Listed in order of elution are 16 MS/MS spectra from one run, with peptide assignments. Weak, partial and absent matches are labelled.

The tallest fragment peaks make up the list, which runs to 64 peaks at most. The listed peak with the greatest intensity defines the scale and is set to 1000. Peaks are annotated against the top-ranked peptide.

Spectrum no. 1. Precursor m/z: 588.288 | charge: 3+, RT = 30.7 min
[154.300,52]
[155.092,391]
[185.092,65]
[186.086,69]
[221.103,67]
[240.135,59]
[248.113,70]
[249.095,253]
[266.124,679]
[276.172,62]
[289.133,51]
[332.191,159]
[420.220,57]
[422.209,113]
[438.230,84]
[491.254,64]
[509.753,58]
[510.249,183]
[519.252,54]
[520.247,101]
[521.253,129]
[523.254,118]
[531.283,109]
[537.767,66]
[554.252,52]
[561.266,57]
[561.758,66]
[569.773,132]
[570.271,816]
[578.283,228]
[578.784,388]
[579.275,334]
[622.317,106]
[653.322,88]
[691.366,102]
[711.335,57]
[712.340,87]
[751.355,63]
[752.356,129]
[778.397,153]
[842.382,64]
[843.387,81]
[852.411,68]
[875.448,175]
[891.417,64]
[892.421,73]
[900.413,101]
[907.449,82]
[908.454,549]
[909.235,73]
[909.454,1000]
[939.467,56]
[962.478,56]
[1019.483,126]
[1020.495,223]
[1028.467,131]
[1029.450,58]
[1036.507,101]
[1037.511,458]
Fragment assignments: 578.28 y6 | 875.45 y9 | 778.40 y8 | 523.25 y11-18^2+ | 691.37 y7 | 438.23 y9^2+ | 185.09 b3-17^2+ | 491.25 y5 | 751.36 b16^2+ | 240.14 b2-17 | 420.22 y4 | 561.27 y6-17 | 962.48 y10
Candidate peptides:
#1 QKEGAEGTSPSLSAASSR | highly likely, 90%
Modified residues: none
Bond coverage: 8 of 17
Stretches of unproven order: Q1-T8, A15-S16, S17-R18

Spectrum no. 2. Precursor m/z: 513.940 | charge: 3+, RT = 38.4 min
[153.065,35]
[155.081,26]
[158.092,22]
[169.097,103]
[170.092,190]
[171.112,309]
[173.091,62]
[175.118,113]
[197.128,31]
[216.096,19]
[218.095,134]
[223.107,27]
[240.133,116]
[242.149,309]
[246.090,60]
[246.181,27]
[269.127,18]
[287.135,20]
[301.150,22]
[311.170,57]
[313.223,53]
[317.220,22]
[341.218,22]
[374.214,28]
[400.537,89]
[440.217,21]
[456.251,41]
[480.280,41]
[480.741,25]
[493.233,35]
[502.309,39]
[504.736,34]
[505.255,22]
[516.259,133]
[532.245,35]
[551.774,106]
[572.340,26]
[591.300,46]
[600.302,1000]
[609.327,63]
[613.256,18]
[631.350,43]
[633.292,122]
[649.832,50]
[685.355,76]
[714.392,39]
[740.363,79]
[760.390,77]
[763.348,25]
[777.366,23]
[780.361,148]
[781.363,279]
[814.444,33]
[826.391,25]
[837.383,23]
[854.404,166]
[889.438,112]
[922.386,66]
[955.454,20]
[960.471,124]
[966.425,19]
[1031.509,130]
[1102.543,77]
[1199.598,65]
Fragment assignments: 600.30 y11^2+ | 171.11 b2 | 242.15 b3 | 516.26 y9^2+ | 1031.51 y9 | 960.47 y8 | 240.13 internal PAA | 175.12 y1 | 889.44 y7 | 551.77 y10^2+ | 169.10 internal PA | 760.39 y6 | 1102.54 y10 | 685.36 y13^2+ | 1199.60 y11 | 311.17 internal PAAA | 313.22 a4 | 649.83 y12^2+ | 591.30 y11-18^2+ | 631.35 y5 | 502.31 y4 | 197.13 internal VP | 374.21 y3 | 480.74 y8^2+ | 341.22 b4 | 158.09 y1-17
Candidate peptides:
#1 AVAVPAAAEEEKQAR | almost certain, 99%
Modified residues: none
Bond coverage: 12 of 14
Stretches of unproven order: A1-V2, Q13-A14

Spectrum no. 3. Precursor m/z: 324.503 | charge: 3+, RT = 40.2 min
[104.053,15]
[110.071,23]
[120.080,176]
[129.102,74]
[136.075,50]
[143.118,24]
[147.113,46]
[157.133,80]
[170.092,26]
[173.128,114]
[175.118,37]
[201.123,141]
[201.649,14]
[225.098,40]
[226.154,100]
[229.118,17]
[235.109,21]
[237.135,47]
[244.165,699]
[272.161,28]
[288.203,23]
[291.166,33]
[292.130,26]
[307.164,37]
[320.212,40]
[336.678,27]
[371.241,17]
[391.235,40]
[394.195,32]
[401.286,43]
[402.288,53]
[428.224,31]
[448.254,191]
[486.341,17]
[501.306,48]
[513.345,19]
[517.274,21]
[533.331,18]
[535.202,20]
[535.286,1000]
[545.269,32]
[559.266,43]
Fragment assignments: 157.13 a2 | 129.10 y1-18 | 147.11 y1 | 559.27 y5 | 291.17 y3 | 394.20 y7^2+ | 428.22 y4 | 272.16 a3 | 336.68 y6^2+ | 110.07 imm(H) | 104.05 imm(M)
Candidate peptides:
#1 ALDLMHSGK | highly likely, 90%
Modified residues: none
Bond coverage: 6 of 8
Stretches of unproven order: A1-L2, S7-G8

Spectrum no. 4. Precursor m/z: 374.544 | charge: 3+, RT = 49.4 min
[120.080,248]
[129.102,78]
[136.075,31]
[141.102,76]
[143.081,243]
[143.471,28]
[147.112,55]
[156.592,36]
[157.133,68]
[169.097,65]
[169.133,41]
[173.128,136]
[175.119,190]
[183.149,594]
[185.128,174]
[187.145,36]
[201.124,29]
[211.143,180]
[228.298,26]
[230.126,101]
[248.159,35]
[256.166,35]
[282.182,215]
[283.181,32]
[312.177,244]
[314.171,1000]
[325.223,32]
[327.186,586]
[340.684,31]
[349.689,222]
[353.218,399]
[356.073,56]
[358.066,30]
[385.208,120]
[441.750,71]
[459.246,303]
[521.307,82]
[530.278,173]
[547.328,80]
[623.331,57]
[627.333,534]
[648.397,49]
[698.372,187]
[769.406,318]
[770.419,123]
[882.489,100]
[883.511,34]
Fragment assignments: 327.19 y11^3+ | 353.22 b4 | 769.41 y9 | 143.08 b2 | 385.21 y9^2+ | 882.49 y10 | 129.10 y1-18 | 441.75 y10^2+ | 147.11 y1 | 201.12 y2-17
Candidate peptides:
#1 AAPLPGPTAAGAK | about even, 60%

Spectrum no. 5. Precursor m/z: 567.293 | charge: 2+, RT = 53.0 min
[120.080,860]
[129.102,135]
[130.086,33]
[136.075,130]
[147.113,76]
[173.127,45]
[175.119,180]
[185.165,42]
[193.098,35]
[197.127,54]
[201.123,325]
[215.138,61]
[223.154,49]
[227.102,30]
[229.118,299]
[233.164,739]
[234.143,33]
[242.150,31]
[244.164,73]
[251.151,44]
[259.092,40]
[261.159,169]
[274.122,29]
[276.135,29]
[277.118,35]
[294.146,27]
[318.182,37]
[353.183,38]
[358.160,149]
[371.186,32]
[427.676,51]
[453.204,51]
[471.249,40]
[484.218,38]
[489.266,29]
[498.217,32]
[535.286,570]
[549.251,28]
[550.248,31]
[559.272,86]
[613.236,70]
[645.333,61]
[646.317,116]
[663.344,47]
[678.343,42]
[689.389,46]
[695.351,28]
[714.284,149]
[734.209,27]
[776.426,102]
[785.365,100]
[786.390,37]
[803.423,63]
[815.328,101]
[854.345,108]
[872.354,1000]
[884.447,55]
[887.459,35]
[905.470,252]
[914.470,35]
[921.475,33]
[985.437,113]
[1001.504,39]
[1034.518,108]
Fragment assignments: 120.08 imm(F) | 535.29 y5 | 201.12 a2 | 229.12 b2 | 905.47 y8 | 358.16 b3 | 129.10 y1-18 | 646.32 y6-17 | 1034.52 y9 | 776.43 y7 | 147.11 y1 | 645.33 y6-18 | 663.34 y6 | 678.34 b6-18 | 471.25 b4 | 259.09 internal EE | 887.46 y8-18 | 234.14 y2 | 130.09 y1-17 | 242.15 internal LQ
Candidate peptides:
#1 VEELQPGFSK | almost certain, 99%
Modified residues: none
Bond coverage: 7 of 9
Stretches of unproven order: P6-F8

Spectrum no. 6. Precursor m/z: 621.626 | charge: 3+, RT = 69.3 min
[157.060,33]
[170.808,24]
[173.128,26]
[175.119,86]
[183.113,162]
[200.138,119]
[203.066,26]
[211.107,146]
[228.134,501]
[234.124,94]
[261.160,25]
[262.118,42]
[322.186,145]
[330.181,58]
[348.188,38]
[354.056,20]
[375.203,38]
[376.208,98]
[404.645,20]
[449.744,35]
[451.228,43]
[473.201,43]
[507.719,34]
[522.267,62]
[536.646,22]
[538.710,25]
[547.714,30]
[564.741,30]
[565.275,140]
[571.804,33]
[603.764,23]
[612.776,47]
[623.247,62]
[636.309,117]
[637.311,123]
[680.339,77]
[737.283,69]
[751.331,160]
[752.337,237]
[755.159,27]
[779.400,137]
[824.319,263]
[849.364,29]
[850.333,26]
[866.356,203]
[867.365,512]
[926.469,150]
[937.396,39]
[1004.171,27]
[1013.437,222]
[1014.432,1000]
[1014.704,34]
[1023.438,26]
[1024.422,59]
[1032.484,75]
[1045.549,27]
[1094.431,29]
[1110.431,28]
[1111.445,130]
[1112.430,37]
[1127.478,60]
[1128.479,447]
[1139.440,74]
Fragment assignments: 824.32 y7 | 926.47 b8 | 779.40 b7 | 680.34 b6 | 737.28 y6 | 623.25 y5 | 330.18 y3-18 | 937.40 y8 | 348.19 y3 | 203.07 b2 | 261.16 y2
Candidate peptides:
#1 SDVLHQVFISNC(cam)DSNK | highly likely, 90%
Modified residues: carbamidomethylation on C12
Bond coverage: 9 of 15
Stretches of unproven order: S1-D2, V3-Q6, C12-D13, N15-K16

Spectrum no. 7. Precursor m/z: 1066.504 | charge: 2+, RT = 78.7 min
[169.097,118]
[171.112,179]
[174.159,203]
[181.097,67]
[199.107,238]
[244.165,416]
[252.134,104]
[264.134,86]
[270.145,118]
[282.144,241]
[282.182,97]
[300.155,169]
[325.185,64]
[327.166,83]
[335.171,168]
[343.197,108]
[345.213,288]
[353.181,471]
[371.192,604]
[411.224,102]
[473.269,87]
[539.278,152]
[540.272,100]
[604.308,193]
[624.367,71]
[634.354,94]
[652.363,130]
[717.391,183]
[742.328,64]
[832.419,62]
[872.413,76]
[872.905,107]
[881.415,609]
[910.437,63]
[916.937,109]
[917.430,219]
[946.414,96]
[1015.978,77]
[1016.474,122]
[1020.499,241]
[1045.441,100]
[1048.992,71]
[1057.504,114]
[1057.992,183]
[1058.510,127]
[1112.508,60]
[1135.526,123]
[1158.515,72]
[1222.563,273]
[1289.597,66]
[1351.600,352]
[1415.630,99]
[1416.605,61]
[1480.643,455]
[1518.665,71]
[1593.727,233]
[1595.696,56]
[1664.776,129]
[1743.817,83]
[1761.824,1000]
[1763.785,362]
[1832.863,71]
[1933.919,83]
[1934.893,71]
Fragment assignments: 1761.82 y16 | 881.42 y16^2+ | 371.19 b4 | 353.18 b4-18 | 1480.64 y13 | 244.17 y2 | 1351.60 y12 | 345.21 y3 | 1222.56 y11 | 1020.50 y9 | 282.14 b3-18 | 199.11 b2 | 1593.73 y14 | 604.31 y5 | 717.39 y6 | 1057.99 prec-17^2+ | 171.11 a2 | 300.16 b3 | 539.28 b6 | 652.36 b7 | 1664.78 y15 | 1135.53 y10 | 1016.47 y19^2+ 13C | 270.15 internal PTA | 169.10 internal AP | 1057.50 prec-18^2+ | 916.94 y17^2+ | 343.20 a4 | 872.91 y16-17^2+ | 252.13 internal PTA-18 | 411.22 internal PALE | 1415.63 b14 | 282.18 internal PAL | 634.35 b7-18 | 473.27 y4 | 1743.82 y16-18 | 327.17 internal QTP | 1933.92 y18 | 1015.98 y19^2+ | 872.41 y16-18^2+ | 1832.86 y17 | 624.37 a7 | 181.10 b2-18 | 910.44 b9 | 832.42 y7 | 1112.51 b11
Candidate peptides:
#1 TPTAPALEESDSTDIMQTPK | almost certain, 99%
Modified residues: none
Bond coverage: 17 of 19
Stretches of unproven order: S12-T13, P19-K20

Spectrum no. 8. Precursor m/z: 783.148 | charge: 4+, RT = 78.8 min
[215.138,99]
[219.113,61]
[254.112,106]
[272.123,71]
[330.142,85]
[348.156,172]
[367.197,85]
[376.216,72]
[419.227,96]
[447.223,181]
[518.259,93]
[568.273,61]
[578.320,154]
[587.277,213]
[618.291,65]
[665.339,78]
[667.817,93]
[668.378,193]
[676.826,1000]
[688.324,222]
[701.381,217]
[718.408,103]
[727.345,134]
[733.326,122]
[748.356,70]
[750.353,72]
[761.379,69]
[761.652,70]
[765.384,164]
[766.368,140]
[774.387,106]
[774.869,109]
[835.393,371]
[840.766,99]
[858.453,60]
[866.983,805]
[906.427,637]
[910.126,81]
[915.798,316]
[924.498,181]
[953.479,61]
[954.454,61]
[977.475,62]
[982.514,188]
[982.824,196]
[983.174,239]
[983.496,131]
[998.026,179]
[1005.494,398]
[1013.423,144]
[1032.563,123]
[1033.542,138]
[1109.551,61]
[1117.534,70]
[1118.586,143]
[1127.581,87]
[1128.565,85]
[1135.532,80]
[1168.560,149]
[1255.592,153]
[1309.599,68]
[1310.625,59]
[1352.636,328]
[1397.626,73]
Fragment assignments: 866.98 y16^2+ | 915.80 y25^3+ | 701.38 y6 | 982.51 y27^3+ | 924.50 y17^2+ | 998.03 y18^2+ | 578.32 y16^3+ | 1118.59 y21-18^2+ | 1033.54 y19^2+ | 254.11 b3-18 | 718.41 y13^2+ | 1127.58 y21^2+ | 367.20 b4-18 | 1135.53 b11 | 1397.63 b13 | 376.22 y3 | 272.12 b3 | 748.36 b7 | 1117.53 b11-18 | 568.27 b11^2+ | 953.48 y26^3+ | 858.45 y16-17^2+
Candidate peptides:
#1 SPSLPEHQSTAFDPAEVRPTPALPVETQK | highly likely, 90%
Modified residues: none
Bond coverage: 12 of 28
Stretches of unproven order: S1-P2, P5-H7, S9-T10, P14-E16, V17-L23, P24-E26, T27-K29
Probable second peptide in the scan: ITPSYVAFTPEGER [z=2] - 215.14 b2 | 587.28 y5 | 688.32 y6 | 835.39 y7 | 906.43 y8 | 1005.49 y9 | 1168.56 y10 | 1255.59 y11 | 1352.64 y12

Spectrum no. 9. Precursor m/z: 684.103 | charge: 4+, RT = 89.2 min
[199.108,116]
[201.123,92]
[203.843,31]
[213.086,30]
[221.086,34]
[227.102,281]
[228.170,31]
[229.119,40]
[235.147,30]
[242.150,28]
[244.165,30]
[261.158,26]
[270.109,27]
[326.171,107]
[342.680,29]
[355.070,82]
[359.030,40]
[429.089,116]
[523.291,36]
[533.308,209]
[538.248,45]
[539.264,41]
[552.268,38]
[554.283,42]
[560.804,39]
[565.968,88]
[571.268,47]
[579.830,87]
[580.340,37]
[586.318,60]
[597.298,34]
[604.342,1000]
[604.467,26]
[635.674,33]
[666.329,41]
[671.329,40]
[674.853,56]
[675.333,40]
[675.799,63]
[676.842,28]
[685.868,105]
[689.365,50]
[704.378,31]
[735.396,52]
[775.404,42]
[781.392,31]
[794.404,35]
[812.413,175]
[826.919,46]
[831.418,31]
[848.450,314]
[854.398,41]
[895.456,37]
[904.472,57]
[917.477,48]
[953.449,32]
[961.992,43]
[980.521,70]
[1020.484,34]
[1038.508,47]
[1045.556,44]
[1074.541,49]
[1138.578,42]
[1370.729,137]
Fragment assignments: 848.45 y14^2+ | 812.41 b8 | 1370.73 y11 | 326.17 internal PEV | 685.87 y11^2+ | 565.97 y14^3+ | 579.83 y9^2+ | 586.32 b6 | 735.40 y12^2+ | 689.37 y5 | 1074.54 y18^2+ | 917.48 y7 | 1038.51 b10 | 538.25 internal PEVPD | 1045.56 y8 | 552.27 internal PEPEV | 523.29 y8^2+ | 794.40 b8-18 | 1020.48 b10-18 | 831.42 y21^3+ | 228.17 y2-18 | 242.15 b3
Candidate peptides:
#1 GALSKEPEPEPEVPDIKLDWQEVK | highly likely, 90%
Modified residues: none
Bond coverage: 10 of 23
Stretches of unproven order: G1-L3, S4-E6, P7-E8, P9-E10, P11-E12, P14-D15, L18-D19, W20-K24

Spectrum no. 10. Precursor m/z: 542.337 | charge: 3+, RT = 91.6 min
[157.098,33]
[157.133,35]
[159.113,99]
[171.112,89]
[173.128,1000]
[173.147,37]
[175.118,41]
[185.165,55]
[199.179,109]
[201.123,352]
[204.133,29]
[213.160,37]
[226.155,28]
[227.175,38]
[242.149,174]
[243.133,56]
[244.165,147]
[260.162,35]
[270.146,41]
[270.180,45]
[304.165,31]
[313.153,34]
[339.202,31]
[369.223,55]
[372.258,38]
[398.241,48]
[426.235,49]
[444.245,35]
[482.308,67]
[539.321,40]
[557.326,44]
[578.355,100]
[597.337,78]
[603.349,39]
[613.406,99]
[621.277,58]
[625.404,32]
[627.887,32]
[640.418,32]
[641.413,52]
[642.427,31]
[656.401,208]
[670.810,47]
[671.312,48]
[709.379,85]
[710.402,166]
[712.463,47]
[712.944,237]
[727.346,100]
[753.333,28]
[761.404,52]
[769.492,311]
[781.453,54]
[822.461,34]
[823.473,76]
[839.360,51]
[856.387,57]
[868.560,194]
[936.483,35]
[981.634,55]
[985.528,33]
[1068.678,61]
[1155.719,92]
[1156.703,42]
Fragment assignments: 173.13 a2 | 201.12 b2 | 769.49 y7 | 712.94 y14^2+ | 656.40 y13^2+ | 868.56 y8 | 242.15 y4-17^2+ | 244.17 y2 | 578.36 y11^2+ | 613.41 y5 | 1155.72 y11 | 171.11 internal LG | 482.31 y4-18 | 1068.68 y10 | 981.63 y9 | 185.17 internal VL-28 | 398.24 internal GVLQ | 712.46 y6 | 270.18 internal VLG | 557.33 b6 | 539.32 b6-18 | 372.26 y3 | 213.16 internal VL | 157.10 internal GV | 627.89 y12^2+ | 226.16 y2-18
Candidate peptides:
#1 TVLGVSSLVGVLQKPK | almost certain, 99%
Modified residues: none
Bond coverage: 12 of 15
Stretches of unproven order: T1-V2, L12-Q13, P15-K16

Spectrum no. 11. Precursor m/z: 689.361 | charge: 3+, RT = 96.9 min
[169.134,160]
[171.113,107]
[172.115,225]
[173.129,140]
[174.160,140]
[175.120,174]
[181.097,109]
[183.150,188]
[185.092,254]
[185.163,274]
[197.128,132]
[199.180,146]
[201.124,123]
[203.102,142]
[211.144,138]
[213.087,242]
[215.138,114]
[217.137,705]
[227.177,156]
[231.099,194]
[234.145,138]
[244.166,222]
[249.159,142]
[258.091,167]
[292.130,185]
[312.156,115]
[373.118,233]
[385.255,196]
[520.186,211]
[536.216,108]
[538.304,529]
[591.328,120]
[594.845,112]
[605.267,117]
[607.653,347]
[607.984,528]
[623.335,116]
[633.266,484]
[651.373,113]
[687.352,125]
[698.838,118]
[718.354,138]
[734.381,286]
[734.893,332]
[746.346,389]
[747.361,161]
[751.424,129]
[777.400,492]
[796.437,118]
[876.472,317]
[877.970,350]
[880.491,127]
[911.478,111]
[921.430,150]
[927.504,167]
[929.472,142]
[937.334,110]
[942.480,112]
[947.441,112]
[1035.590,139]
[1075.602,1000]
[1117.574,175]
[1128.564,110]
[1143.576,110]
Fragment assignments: 877.97 y15^2+ | 185.09 a2 | 213.09 b2 | 244.17 y2 | 927.50 y16^2+ | 929.47 y7 | 687.35 y5 | 312.16 b3 | 911.48 y7-18 | 1143.58 y9
Candidate peptides:
#1 DPVSSLPVKDVEIWQEPK | highly likely, 90%
Modified residues: none
Bond coverage: 6 of 17
Stretches of unproven order: D1-P2, S4-K9, D10-V11, E12-I13, W14-E16, P17-K18

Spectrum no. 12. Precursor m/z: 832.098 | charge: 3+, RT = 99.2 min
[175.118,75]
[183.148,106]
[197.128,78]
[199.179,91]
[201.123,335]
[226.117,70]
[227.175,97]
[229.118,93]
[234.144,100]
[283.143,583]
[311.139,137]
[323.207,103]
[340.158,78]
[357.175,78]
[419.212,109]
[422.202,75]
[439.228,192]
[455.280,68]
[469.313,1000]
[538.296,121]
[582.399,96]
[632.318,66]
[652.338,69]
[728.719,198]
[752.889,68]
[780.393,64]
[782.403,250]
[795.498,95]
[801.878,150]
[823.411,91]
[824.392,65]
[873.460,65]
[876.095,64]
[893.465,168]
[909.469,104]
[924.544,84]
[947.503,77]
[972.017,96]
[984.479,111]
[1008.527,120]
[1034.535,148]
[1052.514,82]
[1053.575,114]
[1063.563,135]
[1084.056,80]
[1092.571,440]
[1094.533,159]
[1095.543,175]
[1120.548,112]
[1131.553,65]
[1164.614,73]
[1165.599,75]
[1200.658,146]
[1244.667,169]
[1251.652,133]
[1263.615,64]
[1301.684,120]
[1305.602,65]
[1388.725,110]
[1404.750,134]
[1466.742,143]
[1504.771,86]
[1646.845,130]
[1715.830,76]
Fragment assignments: 469.31 y4 | 283.14 a2 | 1092.57 y20^2+ | 728.72 y20^3+ | 439.23 internal PAGNV | 1200.66 y10 | 311.14 b2 | 1404.75 y12 | 1646.85 y14 | 538.30 internal PAGNVV | 1008.53 y18^2+ | 1053.58 y9 | 323.21 internal PPK | 582.40 y5 | 795.50 y7 | 924.54 y8 | 1084.06 y20-17^2+ | 340.16 internal PAGN | 226.12 internal PAG | 873.46 y15^2+
Candidate peptides:
#1 YFPAGNVVNQGFFEENVLPPKK | almost certain, 99%
Modified residues: none
Bond coverage: 11 of 21
Stretches of unproven order: Y1-F2, P3-A4, G5-V7, N9-Q10, G11-F12, N16-V17, P19-K22

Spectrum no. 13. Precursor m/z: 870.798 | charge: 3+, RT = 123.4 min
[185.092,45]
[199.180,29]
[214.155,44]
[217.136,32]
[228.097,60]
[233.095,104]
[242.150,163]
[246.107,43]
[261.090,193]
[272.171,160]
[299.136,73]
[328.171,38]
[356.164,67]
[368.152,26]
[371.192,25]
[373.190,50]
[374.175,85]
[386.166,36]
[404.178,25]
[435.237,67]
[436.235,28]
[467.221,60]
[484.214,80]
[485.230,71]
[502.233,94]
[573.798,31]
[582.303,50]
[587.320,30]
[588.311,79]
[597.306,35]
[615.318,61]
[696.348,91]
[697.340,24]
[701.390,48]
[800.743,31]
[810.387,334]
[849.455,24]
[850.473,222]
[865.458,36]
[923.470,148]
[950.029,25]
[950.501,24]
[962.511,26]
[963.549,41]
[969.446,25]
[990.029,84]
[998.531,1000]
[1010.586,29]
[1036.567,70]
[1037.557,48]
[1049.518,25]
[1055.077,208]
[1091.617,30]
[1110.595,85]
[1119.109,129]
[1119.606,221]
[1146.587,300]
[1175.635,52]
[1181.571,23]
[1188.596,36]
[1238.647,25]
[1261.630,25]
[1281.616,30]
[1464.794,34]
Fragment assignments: 998.53 y18^2+ | 1146.59 y10 | 1119.61 y20^2+ 13C | 1055.08 y19^2+ | 261.09 b2 | 242.15 internal IQ | 1119.11 y20^2+ | 233.10 a2 | 502.23 b4 | 1110.60 y20-17^2+ | 374.18 b3 | 990.03 y18-17^2+ | 484.21 b4-18 | 588.31 y5 | 299.14 internal PSN | 356.16 b3-18 | 615.32 b5 | 1175.64 y21^2+ | 373.19 internal MIQ | 701.39 y6 | 185.09 internal PS | 214.16 internal IQ-28 | 597.31 b5-18 | 1464.79 b13 | 573.80 y10^2+ | 587.32 a5 | 962.51 y8 | 1261.63 y11
Candidate peptides:
#1 EMIQLPGTRPILDPSNFLGLQDR | highly likely, 90%
Modified residues: none
Bond coverage: 9 of 22
Stretches of unproven order: E1-M2, P6-L12, P14-S15, N16-F17, G19-R23

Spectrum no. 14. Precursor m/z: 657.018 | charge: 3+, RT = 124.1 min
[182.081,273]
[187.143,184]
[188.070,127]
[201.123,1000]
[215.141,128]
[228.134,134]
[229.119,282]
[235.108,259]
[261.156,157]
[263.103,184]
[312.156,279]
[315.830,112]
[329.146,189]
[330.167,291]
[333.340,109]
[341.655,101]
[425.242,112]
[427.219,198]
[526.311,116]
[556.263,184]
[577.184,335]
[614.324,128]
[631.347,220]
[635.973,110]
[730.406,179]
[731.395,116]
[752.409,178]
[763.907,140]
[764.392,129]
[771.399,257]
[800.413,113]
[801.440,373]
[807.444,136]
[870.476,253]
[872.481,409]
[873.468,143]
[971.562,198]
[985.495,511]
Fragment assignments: 201.12 a2 | 872.48 y8 | 801.44 y7 | 330.17 b3 | 229.12 b2 | 312.16 b3-18 | 631.35 y5 | 427.22 internal LPSE | 971.56 y9 | 187.14 internal IT-28 | 556.26 internal PSELE | 730.41 y6 | 261.16 y2 | 763.91 y14^2+ | 228.13 internal VQ | 614.32 y5-17 | 215.14 internal IT | 425.24 b4-18
Candidate peptides:
#1 DITLPSELEVAAVQIENK | almost certain, 99%
Modified residues: none
Bond coverage: 9 of 17
Stretches of unproven order: D1-I2, P5-E9, Q14-E16, N17-K18

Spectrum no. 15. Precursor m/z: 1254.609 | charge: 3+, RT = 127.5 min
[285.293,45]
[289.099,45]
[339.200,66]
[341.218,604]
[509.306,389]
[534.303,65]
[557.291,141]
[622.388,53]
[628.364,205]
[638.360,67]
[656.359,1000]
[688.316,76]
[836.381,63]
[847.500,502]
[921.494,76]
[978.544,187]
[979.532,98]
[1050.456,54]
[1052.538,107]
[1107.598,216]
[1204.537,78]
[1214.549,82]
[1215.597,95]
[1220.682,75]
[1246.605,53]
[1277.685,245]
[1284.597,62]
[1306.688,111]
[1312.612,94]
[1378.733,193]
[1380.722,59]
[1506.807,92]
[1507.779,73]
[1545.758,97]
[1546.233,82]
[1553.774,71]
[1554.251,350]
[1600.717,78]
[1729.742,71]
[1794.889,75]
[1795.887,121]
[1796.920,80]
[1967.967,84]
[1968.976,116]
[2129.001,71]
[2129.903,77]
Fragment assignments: 656.36 b6 | 341.22 y3 | 847.50 y8 | 509.31 y5 | 1277.69 y12 | 1107.60 y10 | 628.36 a6 | 1378.73 y13 | 978.54 y9 | 557.29 b5 | 1795.89 y16 13C | 1968.98 b17 13C | 1052.54 b10 | 1215.60 b11 | 1506.81 y14 | 1967.97 b17 | 921.49 b9 | 1220.68 y11 | 1794.89 y16 | 1553.77 y27^2+ | 638.36 b6-18 | 339.20 internal PQL | 622.39 y6
Candidate peptides:
#1 KAEEVVPPAMYQFSQYVC(cam)QQTGLEMPQLPAPPK | almost certain, 99%
Modified residues: carbamidomethylation on C18
Bond coverage: 16 of 32
Stretches of unproven order: K1-V5, P7-A9, Q12-V17, C18-Q19, P26-Q27, P29-A30, P31-K33

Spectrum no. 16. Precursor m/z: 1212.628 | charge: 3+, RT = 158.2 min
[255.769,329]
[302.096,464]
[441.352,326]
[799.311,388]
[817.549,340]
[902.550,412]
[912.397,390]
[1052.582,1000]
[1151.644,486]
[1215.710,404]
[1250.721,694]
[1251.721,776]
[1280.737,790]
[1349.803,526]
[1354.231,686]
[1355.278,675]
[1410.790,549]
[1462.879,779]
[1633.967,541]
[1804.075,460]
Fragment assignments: 1052.58 y9 | 1462.88 y13 | 1251.72 y11 13C | 1250.72 y11 | 1349.80 y12 | 1151.64 y10 | 302.10 b3 | 912.40 b9-18 | 799.31 b8-18
Candidate peptides:
#1 EDGLDGETIFMYMFLAGLGLLVVVGLHQLLESR | about even, 60%

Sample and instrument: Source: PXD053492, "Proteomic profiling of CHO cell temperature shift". Taxon: Cricetulus griseus. Protease for the digest: trypsin. Instrument = Orbitrap Eclipse; fragmentation = HCD.